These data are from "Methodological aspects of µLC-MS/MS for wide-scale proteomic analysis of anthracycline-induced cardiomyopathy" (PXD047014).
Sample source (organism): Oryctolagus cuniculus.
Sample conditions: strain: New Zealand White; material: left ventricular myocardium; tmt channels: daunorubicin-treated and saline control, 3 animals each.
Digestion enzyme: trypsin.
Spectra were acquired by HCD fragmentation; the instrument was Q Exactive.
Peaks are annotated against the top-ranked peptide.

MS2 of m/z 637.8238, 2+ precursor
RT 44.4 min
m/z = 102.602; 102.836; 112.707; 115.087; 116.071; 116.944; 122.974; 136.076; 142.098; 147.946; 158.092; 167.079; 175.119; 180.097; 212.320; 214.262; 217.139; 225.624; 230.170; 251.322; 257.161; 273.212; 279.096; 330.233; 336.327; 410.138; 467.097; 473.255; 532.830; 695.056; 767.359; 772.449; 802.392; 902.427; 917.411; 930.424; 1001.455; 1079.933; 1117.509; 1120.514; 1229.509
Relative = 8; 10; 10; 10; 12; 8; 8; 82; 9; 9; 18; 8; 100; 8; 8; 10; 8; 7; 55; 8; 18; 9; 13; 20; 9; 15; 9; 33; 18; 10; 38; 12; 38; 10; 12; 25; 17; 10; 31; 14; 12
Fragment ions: y1 175.119, y6 802.392, y7 917.411, b2 473.255, b4 767.359, b5 930.424, b6 1001.455, y1-NH3 158.092, y2-NH3 257.161, a1 330.233, a5 902.427, internal DY 279.096, internal DYM 410.138, Imm-Y 136.076, whole tag 230.170
Suggested sequence: (+229.16)-QDYMYAVR
Probability: 99%
Other contenders: none found
Mods: a TMT 6/10/11-plex tag on the N-terminus; Formula: C54[13C]4H88N13[15N]O16S; Theoretical neutral mass: 1273.6328 Da; Precursor error: +0.2 ppm; Explained intensity: 64%; Bond coverage: 6 of 7; Protein's organism: Oryctolagus cuniculus; Precursor neutral mass: 1273.633 Da; Order not fixed by the main ion series: Y3-M4